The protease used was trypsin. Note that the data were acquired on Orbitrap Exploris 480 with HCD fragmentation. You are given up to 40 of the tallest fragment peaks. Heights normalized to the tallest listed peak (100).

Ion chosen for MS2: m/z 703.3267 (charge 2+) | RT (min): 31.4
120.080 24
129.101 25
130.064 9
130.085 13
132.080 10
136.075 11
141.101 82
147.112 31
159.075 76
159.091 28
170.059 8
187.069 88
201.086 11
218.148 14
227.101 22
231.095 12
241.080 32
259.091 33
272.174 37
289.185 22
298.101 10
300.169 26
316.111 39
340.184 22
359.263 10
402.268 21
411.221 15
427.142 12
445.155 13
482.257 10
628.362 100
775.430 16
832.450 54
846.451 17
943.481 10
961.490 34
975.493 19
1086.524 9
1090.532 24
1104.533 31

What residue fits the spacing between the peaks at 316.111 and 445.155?
Gap of 129.044 observed, consistent with residue mass 129.043 for glutamate (E).

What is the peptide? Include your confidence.
1. DAEEEGFPELAAK 99%

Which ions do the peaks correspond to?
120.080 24 immonium F
129.101 25 y1-H2O
130.064 9 unassigned
130.085 13 y1-NH3
132.080 10 unassigned
136.075 11 unassigned
141.101 82 unassigned
147.112 31 y1
159.075 76 a2
159.091 28 unassigned
170.059 8 unassigned
187.069 88 b2
201.086 11 int(AE)
218.148 14 y2
227.101 22 int(PE)
231.095 12 int(EE-CO)
241.080 32 int(EE-H2O)
259.091 33 int(EE)
272.174 37 unassigned
289.185 22 y3
298.101 10 b3-H2O
300.169 26 unassigned
316.111 39 b3
340.184 22 int(PEL)
359.263 10 unassigned
402.268 21 y4
411.221 15 int(PELA)
427.142 12 b4-H2O
445.155 13 b4
482.257 10 int(PELAA)
628.362 100 y6
775.430 16 y7
832.450 54 y8
846.451 17 unassigned
943.481 10 y9-H2O
961.490 34 y9
975.493 19 unassigned
1086.524 9 unassigned
1090.532 24 y10
1104.533 31 unassigned